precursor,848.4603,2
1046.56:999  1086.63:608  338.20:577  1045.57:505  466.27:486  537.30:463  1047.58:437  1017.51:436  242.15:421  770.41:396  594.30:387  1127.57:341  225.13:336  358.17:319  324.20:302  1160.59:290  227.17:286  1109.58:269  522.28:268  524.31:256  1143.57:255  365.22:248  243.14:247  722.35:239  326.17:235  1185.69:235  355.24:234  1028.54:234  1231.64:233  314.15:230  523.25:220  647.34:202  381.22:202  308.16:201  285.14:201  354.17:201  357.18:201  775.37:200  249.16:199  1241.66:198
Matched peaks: y_5 at 522.28, y_7 +EA at 722.35, y_10 +PIL at 1045.57, b_2 +[Gln->pyro-Glu]-QL at 225.13, b_3 +L at 338.20, b_4 +Q at 466.27, b_5 +A at 537.30, y_4-NH3 at 358.17, y_10-NH3 at 1028.54, int PILEA at 524.31
Putative peptide: [Gln->pyro-Glu]-QLLQANPILEAFGNGK [fairly high]
Mods: cyclisation to pyroglutamate on the N-terminus; Formula: C77H122N20O23; Precursor mass error: +4.1 ppm; Explained intensity: 29%; Measured neutral mass: 1694.906 Da

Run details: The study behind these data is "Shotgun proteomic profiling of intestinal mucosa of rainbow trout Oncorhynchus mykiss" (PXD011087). The sample was sourced from Oncorhynchus mykiss. Recorded for this sample: material: posterior intestinal mucosa; treatment: mock exposure (sterile tryptic soya broth); time: 3 days post exposure; extract: FASP tryptic digest. Digestion enzyme: trypsin. Instrument of acquisition: TripleTOF 5600.